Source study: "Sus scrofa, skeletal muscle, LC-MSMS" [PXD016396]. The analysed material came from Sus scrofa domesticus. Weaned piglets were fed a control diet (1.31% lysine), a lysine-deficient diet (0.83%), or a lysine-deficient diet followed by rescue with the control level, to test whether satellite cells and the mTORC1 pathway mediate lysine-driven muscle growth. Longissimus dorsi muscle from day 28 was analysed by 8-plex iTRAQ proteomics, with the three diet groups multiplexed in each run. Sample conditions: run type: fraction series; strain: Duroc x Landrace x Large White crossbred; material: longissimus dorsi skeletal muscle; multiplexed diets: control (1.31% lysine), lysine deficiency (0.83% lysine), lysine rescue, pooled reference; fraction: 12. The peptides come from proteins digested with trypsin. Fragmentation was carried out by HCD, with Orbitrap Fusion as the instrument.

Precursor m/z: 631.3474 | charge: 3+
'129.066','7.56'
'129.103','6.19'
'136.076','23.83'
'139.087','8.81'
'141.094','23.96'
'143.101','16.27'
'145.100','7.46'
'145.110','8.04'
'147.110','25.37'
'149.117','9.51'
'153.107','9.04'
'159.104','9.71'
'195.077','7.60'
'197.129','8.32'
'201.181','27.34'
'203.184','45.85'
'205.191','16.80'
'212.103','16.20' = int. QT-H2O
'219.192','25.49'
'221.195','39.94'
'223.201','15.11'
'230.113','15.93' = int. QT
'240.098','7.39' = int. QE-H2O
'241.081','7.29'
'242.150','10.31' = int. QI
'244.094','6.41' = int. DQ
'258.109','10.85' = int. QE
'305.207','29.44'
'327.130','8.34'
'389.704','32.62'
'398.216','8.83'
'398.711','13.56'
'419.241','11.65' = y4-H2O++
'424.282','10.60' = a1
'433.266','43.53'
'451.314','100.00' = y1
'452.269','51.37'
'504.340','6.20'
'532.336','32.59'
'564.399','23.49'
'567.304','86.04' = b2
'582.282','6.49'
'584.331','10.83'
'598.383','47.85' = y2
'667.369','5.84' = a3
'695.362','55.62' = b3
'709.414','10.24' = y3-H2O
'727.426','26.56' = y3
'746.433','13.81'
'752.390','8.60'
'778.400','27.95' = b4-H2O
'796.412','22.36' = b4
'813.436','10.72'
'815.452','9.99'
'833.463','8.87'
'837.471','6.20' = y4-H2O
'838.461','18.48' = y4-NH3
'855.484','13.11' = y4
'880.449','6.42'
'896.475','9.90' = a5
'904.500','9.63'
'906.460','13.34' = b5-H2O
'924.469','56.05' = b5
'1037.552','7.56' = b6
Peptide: (itraq8)-FDQTQIQEFK(itraq8) (prob. 0.99)
Molecular formula: C72[13C]14H134N20[15N]2O25; Theoretical neutral mass: 1891.0301 Da; Bond coverage: 8 of 9; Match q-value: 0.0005; Observed mass: 1891.020 Da; Termini: one end was not made by the enzyme; Order not fixed by the main ion series: F1-D2